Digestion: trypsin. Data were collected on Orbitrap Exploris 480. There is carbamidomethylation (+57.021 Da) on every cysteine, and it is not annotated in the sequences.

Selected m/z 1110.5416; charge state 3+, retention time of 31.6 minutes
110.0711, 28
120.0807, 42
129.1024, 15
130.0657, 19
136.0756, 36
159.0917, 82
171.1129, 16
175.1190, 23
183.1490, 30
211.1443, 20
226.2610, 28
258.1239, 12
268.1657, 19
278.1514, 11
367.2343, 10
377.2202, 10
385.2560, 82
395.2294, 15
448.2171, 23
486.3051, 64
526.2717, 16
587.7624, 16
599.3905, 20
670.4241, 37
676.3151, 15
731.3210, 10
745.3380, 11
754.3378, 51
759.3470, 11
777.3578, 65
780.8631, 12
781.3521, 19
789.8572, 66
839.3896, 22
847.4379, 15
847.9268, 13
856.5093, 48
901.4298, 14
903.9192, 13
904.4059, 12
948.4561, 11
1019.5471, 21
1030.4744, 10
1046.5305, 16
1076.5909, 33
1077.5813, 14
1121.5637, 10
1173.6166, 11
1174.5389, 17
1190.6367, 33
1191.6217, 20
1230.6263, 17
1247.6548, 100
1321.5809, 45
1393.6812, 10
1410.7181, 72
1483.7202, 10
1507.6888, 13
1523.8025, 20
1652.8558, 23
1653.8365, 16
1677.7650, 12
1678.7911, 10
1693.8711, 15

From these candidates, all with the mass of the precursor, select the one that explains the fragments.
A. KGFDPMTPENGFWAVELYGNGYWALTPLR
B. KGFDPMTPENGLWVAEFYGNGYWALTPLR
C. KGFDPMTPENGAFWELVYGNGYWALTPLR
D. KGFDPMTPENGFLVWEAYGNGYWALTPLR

A

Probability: 99%
Annotation:
175.1190	y1
385.2560	y3
486.3051	y4
599.3905	y5
670.4241	y6
856.5093	y7
1076.5909	y9
1190.6367	y10
1247.6548	y11
1410.7181	y12
1523.8025	y13
1652.8558	y14
448.2171	b4
676.3151	b6
777.3578	b7
1174.5389	b11
587.7624	b11++
1321.5809	b12
1507.6888	b13
754.3378	b13++
789.8572	b14++
1677.7650	b15
839.3896	b15++
903.9192	b16++
1173.6166	y10-NH3
1230.6263	y11-NH3
1393.6812	y12-NH3
759.3470	b7-H2O
745.3380	b13-H2O++
780.8631	b14-H2O++
781.3521	b14-NH3++
171.1129	int. AV
183.1490	int. PL-CO
211.1443	int. PL
258.1239	int. WA
731.3210	int. PENGFW
120.0807	imm(F)
136.0756	imm(Y)
159.0917	imm(W)